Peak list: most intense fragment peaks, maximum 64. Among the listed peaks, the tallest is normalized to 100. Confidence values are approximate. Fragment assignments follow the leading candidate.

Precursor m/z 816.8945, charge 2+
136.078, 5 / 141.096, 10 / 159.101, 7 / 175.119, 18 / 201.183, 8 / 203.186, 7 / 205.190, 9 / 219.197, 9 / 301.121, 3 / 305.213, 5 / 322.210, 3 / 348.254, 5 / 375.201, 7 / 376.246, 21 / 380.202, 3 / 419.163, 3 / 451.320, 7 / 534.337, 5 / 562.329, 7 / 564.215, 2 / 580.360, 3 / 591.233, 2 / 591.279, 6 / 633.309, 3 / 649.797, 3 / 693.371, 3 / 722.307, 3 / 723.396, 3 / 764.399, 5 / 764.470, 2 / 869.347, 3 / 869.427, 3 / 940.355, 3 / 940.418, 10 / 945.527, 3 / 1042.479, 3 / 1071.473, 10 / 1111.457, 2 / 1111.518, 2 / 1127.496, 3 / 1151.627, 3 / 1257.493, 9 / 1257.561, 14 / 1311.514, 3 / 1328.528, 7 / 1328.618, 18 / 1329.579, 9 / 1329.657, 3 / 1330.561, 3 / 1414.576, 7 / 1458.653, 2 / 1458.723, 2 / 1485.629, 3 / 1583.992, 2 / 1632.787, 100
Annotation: 175.119 (y1 +R), 375.201 (y3 +AE), 591.279 (y5 +SE), 722.307 (y6 +M), 940.418 (y8 +AF), 1071.473 (y9 +M), 1257.561 (y10 +W), 376.246 (b1 +[iTRAQ8plex]-A), 562.329 (b2 +W), 693.371 (b3 +M), 764.399 (b4 +A), 1458.653 (b10), 1111.518 (b7-H2O), 348.254 (a1), 534.337 (a2), 1632.787 (p), 419.163 (internal-MSEA), 305.213 (tag ion)
Suggested sequence: [iTRAQ8plex]-AWMAFMSEAER
Match probability: 99%
Elemental formula: C65[13C]7H109N18[15N]O20S2
Monoisotopic mass: 1631.7743 Da
Error: +0.1 ppm
Explained intensity: 56%
Cleavages seen: 8 of 10
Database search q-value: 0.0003
From protein: Protein kinase C and casein kinase substrate in neurons protein 2 (PACSIN2, Q9UNF0)
Protein positions: 82-92
Protein's organism: Homo sapiens
Residues whose order the peaks leave open: S7-E8, A9-E10

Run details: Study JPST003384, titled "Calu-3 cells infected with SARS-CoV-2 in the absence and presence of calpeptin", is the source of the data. Sample organism: Homo sapiens. Enzymatic digestion was performed using trypsin. The instrument used was TripleTOF 5600.